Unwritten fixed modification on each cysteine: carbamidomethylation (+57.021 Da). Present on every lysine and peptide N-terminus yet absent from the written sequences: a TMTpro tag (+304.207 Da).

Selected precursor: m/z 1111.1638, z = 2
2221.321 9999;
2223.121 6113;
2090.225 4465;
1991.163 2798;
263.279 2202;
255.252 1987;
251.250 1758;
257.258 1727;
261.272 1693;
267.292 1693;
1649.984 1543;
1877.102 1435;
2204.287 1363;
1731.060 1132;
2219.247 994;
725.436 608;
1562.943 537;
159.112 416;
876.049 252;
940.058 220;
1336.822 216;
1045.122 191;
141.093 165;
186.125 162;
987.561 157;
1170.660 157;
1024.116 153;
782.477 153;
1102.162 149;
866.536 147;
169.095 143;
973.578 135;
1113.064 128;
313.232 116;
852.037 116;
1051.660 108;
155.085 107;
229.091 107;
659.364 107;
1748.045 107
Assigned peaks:
659.36,y6
1170.66,y11
1051.66,b4
725.44,b8^2+
1562.94,b9 +L
1649.98,b10 +S
1877.10,b12 +VQ
1991.16,b13 +N
2090.23,b14 +V
1731.06,b11-18
987.56,b13-17^2+
1102.16,prec-18^2+
2221.32,prec
Peptide call: KGAWPSTLLSVQNVI (0.99)
Mods: only the fixed ones | Molecular formula: C90[13C]14H171N21[15N]4O27 | Theoretical neutral mass: 2220.3127 Da | Error: +0.1 ppm | Explained intensity: 51% | Bonds covered: 7 of 14 | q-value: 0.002 | Source protein: Cathepsin Z (ctsz, Q9EPP7) | Residues: 112-126 | Organism: Cricetulus griseus | Termini: one end was not made by the enzyme | Residues the ladder does not order: K1-W4, P5-L8, V11-Q12

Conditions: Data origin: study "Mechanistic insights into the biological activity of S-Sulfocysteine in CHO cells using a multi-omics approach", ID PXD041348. The sample analysed here came from Cricetulus griseus. Conditions of this sample: run type: fraction series; strain: CHO-K1 GS; material: cells; extract: tryptic peptides, high pH reversed-phase fraction; fraction: fraction 4. Peptides were produced with trypsin as the protease. Which instrument? timsTOF Pro.